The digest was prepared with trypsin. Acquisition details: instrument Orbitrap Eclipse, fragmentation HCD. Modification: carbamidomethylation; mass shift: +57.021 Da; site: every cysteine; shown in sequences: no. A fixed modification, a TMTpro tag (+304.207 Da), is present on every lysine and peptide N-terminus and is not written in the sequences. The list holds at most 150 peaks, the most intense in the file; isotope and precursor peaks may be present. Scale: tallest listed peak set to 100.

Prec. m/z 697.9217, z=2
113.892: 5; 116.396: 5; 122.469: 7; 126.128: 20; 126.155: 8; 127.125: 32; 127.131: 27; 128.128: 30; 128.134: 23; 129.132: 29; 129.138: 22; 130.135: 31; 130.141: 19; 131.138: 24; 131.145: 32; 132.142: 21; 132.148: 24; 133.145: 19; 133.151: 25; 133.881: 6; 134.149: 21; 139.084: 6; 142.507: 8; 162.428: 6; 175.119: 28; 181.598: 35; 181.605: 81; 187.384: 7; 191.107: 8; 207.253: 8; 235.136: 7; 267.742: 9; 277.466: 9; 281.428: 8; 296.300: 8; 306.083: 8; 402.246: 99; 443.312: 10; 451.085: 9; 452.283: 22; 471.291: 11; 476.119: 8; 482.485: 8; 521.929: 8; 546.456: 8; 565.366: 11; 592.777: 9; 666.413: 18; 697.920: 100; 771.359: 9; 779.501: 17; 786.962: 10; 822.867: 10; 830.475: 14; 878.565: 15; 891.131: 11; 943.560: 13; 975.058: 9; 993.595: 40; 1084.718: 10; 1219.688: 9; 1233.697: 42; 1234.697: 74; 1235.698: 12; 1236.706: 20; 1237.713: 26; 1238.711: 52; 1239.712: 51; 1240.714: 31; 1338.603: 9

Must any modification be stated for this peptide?
No, none.

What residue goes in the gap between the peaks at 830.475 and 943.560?
Here the gap is 113.085, a match for leucine or isoleucine (L/I) with its residue mass of 113.084.

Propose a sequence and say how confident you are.
FITIVDVQR - 0.99

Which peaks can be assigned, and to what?
y1 = 175.119; y3 = 402.246; y7 = 830.475; y8 = 943.560; b1 = 452.283; b2 = 565.366; b3 = 666.413; b4 = 779.501; b5 = 878.565; b6 = 993.595; parent++ = 697.920; reporter ion = 126.128; reporter ion = 127.125; reporter ion = 127.131; reporter ion = 128.128; reporter ion = 128.134; reporter ion = 129.132; reporter ion = 129.138; reporter ion = 130.135; reporter ion = 130.141; reporter ion = 131.138; reporter ion = 131.145; reporter ion = 132.142; reporter ion = 132.148; reporter ion = 133.145; reporter ion = 133.151; reporter ion = 134.149